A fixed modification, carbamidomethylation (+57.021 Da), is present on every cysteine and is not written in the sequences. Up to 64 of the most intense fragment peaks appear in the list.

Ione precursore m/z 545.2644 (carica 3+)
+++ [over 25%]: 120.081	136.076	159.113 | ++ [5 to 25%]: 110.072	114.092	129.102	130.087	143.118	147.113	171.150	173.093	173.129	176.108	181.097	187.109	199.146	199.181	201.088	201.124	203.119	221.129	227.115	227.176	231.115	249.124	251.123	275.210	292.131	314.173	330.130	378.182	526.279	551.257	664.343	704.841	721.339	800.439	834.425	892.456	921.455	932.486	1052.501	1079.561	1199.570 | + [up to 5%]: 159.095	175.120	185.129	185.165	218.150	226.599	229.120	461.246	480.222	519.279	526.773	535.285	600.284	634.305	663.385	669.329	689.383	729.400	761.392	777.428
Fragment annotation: 159.113 a2, 120.081 immonium F, 221.129 FT-CO internal, 921.455 y8, 147.113 y1, 187.109 b2, 129.102 y1-H2O, 249.124 FT internal, 1052.501 y9, 721.339 y6, 231.115 FT-H2O internal, 1199.570 y10, 834.425 y7, 130.087 y1-NH3, 275.210 y2, 173.129 SL-CO internal, 201.124 SL internal, 600.284 y10^2+, 634.305 y5, 519.279 y4
Assignment: SVFTFMSLSDDEKK
Confidence in the match: 99%
Mods: none; Theoretical neutral mass: 1632.7705 Da; Error: +0.5 ppm; Explained intensity: 51%; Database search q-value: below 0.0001

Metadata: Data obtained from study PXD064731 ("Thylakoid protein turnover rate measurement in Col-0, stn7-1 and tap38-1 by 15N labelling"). The sample derives from Arabidopsis thaliana. Thylakoid proteins reduced (TCEP), alkylated (iodoacetamide), trypsin in-solution digest, C18 desalting; nano-LC (Ultimate 3000, PepMap C18) on Orbitrap Exploris 240 with a long acetonitrile gradient; 15N metabolic labelling for turnover. Recorded for this sample: strain: Col-0; genotype: wild type; treatment: 15N metabolic labelling. Digest: trypsin. Precursors were fragmented using HCD; instrument: Orbitrap Exploris 240.